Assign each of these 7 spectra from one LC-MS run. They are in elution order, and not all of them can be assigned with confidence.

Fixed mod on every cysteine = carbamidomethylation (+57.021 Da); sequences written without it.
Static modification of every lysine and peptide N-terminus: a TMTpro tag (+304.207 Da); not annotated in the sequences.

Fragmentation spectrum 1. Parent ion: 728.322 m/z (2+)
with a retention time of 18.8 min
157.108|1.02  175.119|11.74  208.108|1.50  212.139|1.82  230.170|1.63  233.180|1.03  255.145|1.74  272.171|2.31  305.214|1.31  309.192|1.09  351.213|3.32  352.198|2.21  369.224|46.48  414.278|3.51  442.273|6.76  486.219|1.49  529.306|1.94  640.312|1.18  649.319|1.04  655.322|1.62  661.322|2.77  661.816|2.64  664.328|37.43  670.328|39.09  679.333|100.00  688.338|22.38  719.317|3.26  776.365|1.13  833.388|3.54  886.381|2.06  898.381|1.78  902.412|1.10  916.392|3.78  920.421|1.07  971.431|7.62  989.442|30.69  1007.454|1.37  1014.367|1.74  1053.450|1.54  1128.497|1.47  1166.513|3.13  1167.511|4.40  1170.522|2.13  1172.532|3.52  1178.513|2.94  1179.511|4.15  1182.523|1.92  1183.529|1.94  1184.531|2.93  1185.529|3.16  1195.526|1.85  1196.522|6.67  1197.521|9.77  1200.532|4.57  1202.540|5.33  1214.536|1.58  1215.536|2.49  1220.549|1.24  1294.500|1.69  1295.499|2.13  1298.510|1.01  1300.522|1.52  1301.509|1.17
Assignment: HSCSGSS[Phospho]PPR [98%]
Marked peaks: y1 at 175.119; y2 at 272.171; y3 at 369.224; y9 at 1014.367; b1 at 442.273; b2 at 529.306; b4 at 776.365; b5 at 833.388; b6 at 920.421; y1-H2O at 157.108; y2-NH3 at 255.145; y3-H2O at 351.213; y3-NH3 at 352.198; y9-H3PO4 at 916.392; b6-H2O at 902.412; b7-H3PO4 at 989.442; a1 at 414.278; p-H3PO4++ at 679.333; p-H2O++ at 719.317; tag ion at 305.214

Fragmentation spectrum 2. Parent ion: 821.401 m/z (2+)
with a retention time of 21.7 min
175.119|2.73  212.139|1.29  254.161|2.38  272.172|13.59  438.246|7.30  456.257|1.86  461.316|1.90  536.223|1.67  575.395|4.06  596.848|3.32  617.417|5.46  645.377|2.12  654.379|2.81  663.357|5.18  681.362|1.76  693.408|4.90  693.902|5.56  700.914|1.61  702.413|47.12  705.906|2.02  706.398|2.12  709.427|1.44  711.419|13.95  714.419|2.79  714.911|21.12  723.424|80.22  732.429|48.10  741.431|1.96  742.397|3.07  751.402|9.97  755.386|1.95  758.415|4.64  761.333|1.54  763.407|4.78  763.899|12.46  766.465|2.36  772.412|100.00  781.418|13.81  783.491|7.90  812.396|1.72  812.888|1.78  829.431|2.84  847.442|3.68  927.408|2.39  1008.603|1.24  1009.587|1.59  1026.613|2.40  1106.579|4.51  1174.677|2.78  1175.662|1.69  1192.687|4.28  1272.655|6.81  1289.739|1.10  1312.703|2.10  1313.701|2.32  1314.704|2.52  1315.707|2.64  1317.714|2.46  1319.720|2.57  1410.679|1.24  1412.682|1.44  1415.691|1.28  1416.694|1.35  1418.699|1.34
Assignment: RRPS[Phospho]PQPS[Phospho]PR [99%]
Marked peaks: y1 at 175.119; y2 at 272.172; y4 at 536.223; y6 at 761.333; b1 at 461.316; b2 at 617.417; b6 at 1106.579; y2-H2O at 254.161; y4-H3PO4 at 438.246; y6-H3PO4 at 663.357; y8-H3PO4 at 927.408; b4-H3PO4 at 783.491; b6-H3PO4 at 1008.603; b8-H3PO4 at 1272.655; p-H3PO4++ at 772.412; p-H2O++ at 812.396; p-NH3++ at 812.888

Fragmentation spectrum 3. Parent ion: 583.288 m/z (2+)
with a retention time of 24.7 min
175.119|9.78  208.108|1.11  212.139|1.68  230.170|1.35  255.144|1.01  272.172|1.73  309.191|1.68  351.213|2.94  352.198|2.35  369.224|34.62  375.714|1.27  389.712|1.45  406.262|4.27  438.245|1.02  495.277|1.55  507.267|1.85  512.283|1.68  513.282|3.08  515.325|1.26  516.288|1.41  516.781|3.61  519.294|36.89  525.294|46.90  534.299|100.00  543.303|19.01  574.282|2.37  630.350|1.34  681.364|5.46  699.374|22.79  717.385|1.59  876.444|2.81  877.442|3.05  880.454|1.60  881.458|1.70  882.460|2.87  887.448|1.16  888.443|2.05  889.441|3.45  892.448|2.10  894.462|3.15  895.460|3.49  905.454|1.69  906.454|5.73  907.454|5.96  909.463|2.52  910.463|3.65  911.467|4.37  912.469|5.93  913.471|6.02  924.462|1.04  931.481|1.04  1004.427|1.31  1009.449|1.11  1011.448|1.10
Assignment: THSS[Phospho]PPR [99%]
Marked peaks: y1 at 175.119; y2 at 272.172; y3 at 369.224; b1 at 406.262; b3 at 630.350; y2-NH3 at 255.144; y3-H2O at 351.213; y3-NH3 at 352.198; y4-H3PO4 at 438.245; b4-H3PO4 at 699.374; a2 at 515.325; p-H3PO4++ at 534.299; p-H2O++ at 574.282

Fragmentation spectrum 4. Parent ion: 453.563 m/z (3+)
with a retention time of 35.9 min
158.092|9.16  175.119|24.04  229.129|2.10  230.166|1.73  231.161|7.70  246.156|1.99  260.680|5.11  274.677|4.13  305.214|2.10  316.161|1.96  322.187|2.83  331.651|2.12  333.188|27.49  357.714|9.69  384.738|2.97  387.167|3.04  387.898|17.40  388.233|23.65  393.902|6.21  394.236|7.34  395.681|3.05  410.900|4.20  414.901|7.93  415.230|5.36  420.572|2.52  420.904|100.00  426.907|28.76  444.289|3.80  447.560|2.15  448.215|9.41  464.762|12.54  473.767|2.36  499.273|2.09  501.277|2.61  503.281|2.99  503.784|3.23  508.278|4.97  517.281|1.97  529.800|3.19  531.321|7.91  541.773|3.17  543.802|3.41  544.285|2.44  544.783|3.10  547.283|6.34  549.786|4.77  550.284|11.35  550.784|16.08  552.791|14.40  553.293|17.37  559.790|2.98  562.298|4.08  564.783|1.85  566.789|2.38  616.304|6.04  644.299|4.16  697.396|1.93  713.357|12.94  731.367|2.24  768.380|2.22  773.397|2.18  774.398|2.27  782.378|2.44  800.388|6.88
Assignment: RSPS[Phospho]VDSAR [95%]
Marked peaks: y1 at 175.119; y2 at 246.156; y3 at 333.188; y4 at 448.215; y5 at 547.283; b1++ at 231.161; b2++ at 274.677; y1-NH3 at 158.092; y2-NH3 at 229.129; y3-NH3 at 316.161; y6-H3PO4 at 616.304; y7-H3PO4 at 713.357; y8-H3PO4 at 800.388; b2-NH3 at 531.321; b4-H3PO4++ at 357.714; b6-H3PO4++ at 464.762; b7-H3PO4++ at 508.278; b8-H3PO4++ at 543.802; p-H3PO4+++ at 420.904; p-H2O+++ at 447.560; tag ion at 305.214

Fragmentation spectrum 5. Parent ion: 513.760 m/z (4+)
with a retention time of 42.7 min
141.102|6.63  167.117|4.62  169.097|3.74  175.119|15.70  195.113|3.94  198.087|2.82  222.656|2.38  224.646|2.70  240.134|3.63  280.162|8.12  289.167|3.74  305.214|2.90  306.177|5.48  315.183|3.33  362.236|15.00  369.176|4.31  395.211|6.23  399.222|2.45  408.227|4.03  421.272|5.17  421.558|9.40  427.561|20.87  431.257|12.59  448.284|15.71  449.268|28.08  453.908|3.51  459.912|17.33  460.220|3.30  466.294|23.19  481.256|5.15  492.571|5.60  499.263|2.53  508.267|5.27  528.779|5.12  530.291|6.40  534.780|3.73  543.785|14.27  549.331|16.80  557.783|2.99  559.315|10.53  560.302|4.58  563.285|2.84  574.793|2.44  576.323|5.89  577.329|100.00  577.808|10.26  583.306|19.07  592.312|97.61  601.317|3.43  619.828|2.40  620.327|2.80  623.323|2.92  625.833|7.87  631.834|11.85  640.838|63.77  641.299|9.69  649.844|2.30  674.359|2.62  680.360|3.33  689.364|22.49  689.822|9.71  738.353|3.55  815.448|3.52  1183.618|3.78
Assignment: GSQPPPAAESQSS[Phospho]LRR [45%] or GSQPPPAAESQS[Phospho]SLRR [30%] or GSQPPPAAES[Phospho]QSSLRR [20%]
The fragments leave the site open.
Marked peaks, taking the likeliest candidate: y1 at 175.119; y3++ at 222.656; y11++ at 641.299; y12++ at 689.822; y12+++ at 460.220; y13++ at 738.353; y13+++ at 492.571; b1 at 362.236; b2 at 449.268; b3 at 577.329; y7-H3PO4 at 815.448; y7-H3PO4++ at 408.227; y9-H3PO4++ at 508.267; y10-H3PO4++ at 543.785; y11-H3PO4 at 1183.618; y11-H3PO4++ at 592.312; y12-H3PO4++ at 640.838; y13-H3PO4++ at 689.364; b2-H2O at 431.257; b3-H2O at 559.315; b3-NH3 at 560.302; a2 at 421.272; a3 at 549.331; internal PA-CO at 141.102; internal PP-CO at 167.117; internal PA at 169.097; internal PP at 195.113; internal PAA at 240.134; internal PAAE at 369.176; internal PPPAAE at 563.285; tag ion at 305.214

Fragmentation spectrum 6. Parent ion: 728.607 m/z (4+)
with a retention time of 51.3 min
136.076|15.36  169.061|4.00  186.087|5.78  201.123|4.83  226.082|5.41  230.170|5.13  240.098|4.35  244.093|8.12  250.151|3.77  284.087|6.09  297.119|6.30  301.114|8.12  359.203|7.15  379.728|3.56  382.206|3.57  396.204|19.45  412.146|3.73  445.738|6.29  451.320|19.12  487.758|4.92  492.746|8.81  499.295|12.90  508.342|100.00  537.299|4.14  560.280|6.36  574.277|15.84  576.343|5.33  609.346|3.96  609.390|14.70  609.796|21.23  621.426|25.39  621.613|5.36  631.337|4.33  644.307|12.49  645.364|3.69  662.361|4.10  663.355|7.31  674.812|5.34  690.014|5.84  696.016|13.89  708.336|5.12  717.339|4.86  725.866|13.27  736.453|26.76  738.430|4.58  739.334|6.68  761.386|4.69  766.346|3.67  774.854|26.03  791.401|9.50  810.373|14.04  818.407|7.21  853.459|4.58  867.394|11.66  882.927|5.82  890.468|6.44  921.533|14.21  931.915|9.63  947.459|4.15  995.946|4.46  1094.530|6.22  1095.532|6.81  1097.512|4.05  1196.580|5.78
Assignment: RDS[Phospho]LGAYASQDANEQGQDLGK [95%]
Marked peaks: y1 at 451.320; y2 at 508.342; y3 at 621.426; y4 at 736.453; y6 at 921.533; b2 at 576.343; b6++ at 492.746; b7++ at 574.277; b8++ at 609.796; b10++ at 717.339; b11++ at 774.854; b12++ at 810.373; b13++ at 867.394; b14++ at 931.915; b15++ at 995.946; b3-H3PO4 at 645.364; b4-H3PO4++ at 379.728; b9-H2O++ at 644.307; b10-H2O++ at 708.336; b11-H3PO4++ at 725.866; b11-NH3++ at 766.346; b12-H3PO4++ at 761.386; b13-H3PO4++ at 818.407; internal AN at 186.087; internal QD at 244.093; internal DAN at 301.114; Y immonium at 136.076

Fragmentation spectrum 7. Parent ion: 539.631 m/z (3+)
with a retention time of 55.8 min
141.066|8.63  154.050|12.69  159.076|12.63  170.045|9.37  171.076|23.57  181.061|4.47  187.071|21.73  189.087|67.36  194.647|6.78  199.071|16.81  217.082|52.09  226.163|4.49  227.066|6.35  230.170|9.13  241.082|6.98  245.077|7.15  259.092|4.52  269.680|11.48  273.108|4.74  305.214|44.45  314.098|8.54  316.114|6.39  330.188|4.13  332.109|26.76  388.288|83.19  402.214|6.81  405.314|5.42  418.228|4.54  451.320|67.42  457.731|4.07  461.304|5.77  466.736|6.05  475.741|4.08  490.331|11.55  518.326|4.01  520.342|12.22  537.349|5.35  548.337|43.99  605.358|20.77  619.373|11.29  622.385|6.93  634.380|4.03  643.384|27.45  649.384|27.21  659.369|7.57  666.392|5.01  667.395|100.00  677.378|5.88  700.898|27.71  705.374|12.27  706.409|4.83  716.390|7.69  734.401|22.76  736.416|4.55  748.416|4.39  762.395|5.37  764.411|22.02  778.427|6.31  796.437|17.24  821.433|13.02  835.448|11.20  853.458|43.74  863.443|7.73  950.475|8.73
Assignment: ATWTDAESK [25%]
Marked peaks: y1 at 451.320; y1++ at 226.163; y2++ at 269.680; y3 at 667.395; y5 at 853.458; y2-H2O at 520.342; y3-H2O at 649.384; y5-H2O at 835.448; y5-H2O++ at 418.228; internal DAE at 316.114; tag ion at 305.214

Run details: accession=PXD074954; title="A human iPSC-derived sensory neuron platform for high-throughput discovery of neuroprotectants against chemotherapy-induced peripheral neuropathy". Organism of origin: Homo sapiens. Enzymatic digestion was performed using trypsin. These are HCD spectra acquired on Orbitrap Ascend.